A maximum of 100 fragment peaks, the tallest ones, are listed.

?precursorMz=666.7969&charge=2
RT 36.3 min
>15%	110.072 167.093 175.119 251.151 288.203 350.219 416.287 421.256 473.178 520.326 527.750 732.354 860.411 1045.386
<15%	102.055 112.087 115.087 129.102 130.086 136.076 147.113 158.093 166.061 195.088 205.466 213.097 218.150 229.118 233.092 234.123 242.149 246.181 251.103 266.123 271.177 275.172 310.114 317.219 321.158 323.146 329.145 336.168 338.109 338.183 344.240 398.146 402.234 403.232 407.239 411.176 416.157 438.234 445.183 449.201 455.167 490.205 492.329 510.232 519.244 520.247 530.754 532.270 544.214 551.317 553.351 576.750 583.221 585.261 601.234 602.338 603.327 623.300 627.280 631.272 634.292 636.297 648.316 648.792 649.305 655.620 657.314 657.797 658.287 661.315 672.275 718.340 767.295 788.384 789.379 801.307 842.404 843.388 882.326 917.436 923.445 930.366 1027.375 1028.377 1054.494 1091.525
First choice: YDH[Carbamidomethyl]QAEEDLR 0.75 or something unlisted 0.25
Measured neutral mass: 1331.579 Da
Fragment annotation: 102.055 (immonium E); 110.072 (immonium H); 112.087 (immonium R-NH3); 136.076 (immonium Y); 158.093 (y_1-NH3); 175.119 (y_1); 229.118 (internal-DL); 251.103 (a_2); 271.177 (y_2-NH3); 288.203 (y_2); 310.114 (internal-DH[Carbamidomethyl]); 323.146 (internal-H[Carbamidomethyl]Q); 329.145 (internal-QAE); 403.232 (y_3); 445.183 (a_3); 455.167 (b_3-H2O); 473.178 (b_3); 527.750 (y_8²⁺); 532.270 (y_4); 576.750 (y_9-NH3²⁺); 583.221 (b_4-H2O); 585.261 (y_9²⁺); 601.234 (b_4); 657.797 (precursor-H2O²⁺); 658.287 (precursor-NH3²⁺); 661.315 (y_5); 672.275 (b_5); 732.354 (y_6); 842.404 (y_7-H2O); 843.388 (y_7-NH3); 860.411 (y_7); 930.366 (b_7); 1027.375 (b_8-H2O); 1028.377 (b_8-H2O 13C); 1045.386 (b_8); 1054.494 (y_8)

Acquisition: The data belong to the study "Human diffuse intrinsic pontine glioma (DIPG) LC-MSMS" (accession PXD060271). The sample analysed here came from Homo sapiens. Conditions of this sample: material: cells; extract: anti-Flag immunoprecipitation. Proteins were proteolysed with trypsin. Precursors were fragmented using HCD; instrument: Q Exactive HF.